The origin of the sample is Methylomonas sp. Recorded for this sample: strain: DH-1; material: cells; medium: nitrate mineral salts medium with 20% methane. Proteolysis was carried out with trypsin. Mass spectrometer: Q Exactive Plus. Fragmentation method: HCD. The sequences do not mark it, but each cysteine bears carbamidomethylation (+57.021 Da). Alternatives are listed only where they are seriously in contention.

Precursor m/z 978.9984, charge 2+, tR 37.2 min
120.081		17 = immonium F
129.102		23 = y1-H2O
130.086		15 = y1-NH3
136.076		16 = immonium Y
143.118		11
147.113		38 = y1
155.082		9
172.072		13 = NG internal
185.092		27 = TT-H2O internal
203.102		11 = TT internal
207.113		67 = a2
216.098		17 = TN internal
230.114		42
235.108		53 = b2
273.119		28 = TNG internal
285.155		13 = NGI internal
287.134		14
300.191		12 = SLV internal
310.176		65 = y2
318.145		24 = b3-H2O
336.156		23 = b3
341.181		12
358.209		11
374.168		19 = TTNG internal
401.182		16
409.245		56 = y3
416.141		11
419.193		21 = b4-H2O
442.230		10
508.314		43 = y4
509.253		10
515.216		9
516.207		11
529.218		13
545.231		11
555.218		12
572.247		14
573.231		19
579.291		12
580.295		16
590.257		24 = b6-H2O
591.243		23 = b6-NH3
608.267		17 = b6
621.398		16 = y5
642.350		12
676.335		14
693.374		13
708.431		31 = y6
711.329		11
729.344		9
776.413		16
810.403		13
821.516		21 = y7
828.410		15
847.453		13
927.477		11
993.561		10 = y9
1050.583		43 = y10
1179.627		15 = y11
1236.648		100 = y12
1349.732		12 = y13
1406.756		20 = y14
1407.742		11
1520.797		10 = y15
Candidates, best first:
1. SFTTNGIGEGGDISLVVYK, probability 99%
PTMs: none
Calculated mass: 1955.9840 Da
Error: -0.9 ppm
Bonds covered: 16 of 18
Residues whose order the peaks leave open: S1-F2, G11-D12